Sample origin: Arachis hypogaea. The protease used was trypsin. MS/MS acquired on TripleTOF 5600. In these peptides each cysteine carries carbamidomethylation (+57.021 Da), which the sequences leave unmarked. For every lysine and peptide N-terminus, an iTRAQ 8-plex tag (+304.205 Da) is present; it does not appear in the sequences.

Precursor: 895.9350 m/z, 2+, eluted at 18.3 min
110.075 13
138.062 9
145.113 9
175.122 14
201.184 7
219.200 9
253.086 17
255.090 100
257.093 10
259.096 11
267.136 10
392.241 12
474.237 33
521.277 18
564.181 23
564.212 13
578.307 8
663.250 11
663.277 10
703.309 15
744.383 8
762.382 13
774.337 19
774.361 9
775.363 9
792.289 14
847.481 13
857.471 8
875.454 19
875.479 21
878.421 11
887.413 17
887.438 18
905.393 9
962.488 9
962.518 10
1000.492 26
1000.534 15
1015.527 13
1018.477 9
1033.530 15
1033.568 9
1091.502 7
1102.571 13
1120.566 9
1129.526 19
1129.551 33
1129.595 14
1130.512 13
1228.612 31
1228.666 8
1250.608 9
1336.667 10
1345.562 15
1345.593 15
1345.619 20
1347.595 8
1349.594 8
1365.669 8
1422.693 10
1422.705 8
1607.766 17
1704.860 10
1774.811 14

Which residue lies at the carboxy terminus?
F, that is, phenylalanine.

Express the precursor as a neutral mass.
In daltons, 1789.855, from (m/z − 1.00728) × 2.

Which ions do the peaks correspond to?
m/z 267.136: y2 +TF
m/z 392.241: b1 +S
m/z 521.277: b2 +E
m/z 578.307: b3 +G
m/z 762.382: b5 +PS
m/z 875.479: b6 +I
m/z 962.518: b7 +S
m/z 1033.530: b8 +A
m/z 1120.566: b9 +S
m/z 1336.667: b11 +ES
m/z 744.383: b5-H2O
m/z 857.471: b6-H2O
m/z 1015.527: b8-H2O
m/z 1102.571: b9-H2O
m/z 1607.766: b14-H2O
m/z 847.481: a6
m/z 887.413: parent-NH3^2

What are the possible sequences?
SEGPSISASESSTTF
Probability: 99%
Runners-up: nothing close